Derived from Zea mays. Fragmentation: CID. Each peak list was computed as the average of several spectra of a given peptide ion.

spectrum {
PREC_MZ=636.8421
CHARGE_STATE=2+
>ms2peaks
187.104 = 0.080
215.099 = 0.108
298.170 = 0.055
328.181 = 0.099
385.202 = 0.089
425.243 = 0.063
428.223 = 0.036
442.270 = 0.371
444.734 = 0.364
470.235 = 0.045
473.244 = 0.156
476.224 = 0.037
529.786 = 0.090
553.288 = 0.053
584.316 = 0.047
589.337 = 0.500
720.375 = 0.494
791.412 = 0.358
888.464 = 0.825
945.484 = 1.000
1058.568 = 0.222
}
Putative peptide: DVLGPAMFPGLR
Chance of being right: 0.99
Chemical formula: C58H93N15O15S | Explained intensity: 96% | Residues whose order the peaks leave open: D1-V2, P9-R12
Peaks accounted for:
- y9, 945.484
- y8, 888.464
- y5, 589.337
- y6, 720.375
- y4, 442.270
- y8++, 444.734
- y7, 791.412
- y10, 1058.568
- y9++, 473.244
- b2, 215.099
- b3, 328.181
- y10++, 529.786
- b4, 385.202
- a2, 187.104
- y4-NH3, 425.243
- b6, 553.288